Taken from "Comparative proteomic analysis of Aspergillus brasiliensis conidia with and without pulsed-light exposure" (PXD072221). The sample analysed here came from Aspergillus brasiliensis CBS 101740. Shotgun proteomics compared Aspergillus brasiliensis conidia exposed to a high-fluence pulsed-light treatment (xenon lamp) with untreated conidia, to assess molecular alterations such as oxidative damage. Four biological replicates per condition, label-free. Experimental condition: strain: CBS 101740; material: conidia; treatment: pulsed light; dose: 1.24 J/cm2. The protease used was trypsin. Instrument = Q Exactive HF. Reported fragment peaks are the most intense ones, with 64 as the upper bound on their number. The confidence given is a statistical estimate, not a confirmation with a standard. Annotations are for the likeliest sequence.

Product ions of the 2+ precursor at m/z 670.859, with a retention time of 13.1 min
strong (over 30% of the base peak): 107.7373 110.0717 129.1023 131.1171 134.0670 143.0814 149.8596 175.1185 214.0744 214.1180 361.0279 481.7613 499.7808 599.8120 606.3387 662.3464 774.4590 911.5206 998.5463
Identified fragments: 110.0717 -> imm(H), 143.0814 -> b2+, 175.1185 -> y1+, 214.1180 -> b3+, 499.7808 -> y8++, 599.8120 -> y10++, 662.3464 -> precursor-NH3++, 774.4590 -> y6+, 911.5206 -> y7+, 998.5463 -> y8+
Leading candidate: AAAESHTWALKR
Certainty: 0.99
Modifications: none
Molecular formula: C59H93N19O17
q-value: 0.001
Protein: Rieske domain-containing protein (ASPBRDRAFT_43625, A0A1L9UKJ0)
Residues: 106-117